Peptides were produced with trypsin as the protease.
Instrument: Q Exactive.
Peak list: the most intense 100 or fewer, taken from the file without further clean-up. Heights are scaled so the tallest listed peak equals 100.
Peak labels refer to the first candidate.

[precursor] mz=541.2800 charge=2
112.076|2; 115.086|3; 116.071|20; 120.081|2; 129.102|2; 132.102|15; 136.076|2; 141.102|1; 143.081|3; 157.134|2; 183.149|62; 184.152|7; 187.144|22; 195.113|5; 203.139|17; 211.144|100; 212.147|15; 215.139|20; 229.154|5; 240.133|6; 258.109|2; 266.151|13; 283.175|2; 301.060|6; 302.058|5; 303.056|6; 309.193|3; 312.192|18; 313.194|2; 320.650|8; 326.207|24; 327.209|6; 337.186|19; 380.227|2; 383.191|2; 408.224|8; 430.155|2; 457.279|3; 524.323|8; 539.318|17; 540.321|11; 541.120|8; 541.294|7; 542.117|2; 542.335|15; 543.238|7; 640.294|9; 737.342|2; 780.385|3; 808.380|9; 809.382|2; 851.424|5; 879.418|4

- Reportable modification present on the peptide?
  No reportable modification.

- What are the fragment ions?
  132.102 [y1 +L], 203.139 [y2 +A], 539.318 [y6], 543.238 [b6], 640.294 [b7 +P], 737.342 [b8 +P], 808.380 [b9 +A], 879.418 [b10 +A], 780.385 [a9], 851.424 [a10], 540.321 [y6 M+1], 809.382 [b9 M+1]

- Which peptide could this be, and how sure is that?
  IGDEGAPPAAAL
Est. probability: 99%

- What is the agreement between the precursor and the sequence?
  Against the calculated m/z of 541.2798, the error is +0.3 ppm.

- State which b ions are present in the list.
  b6, b7, b8, b9 and b10.

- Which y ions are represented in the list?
  y1, y2 and y6.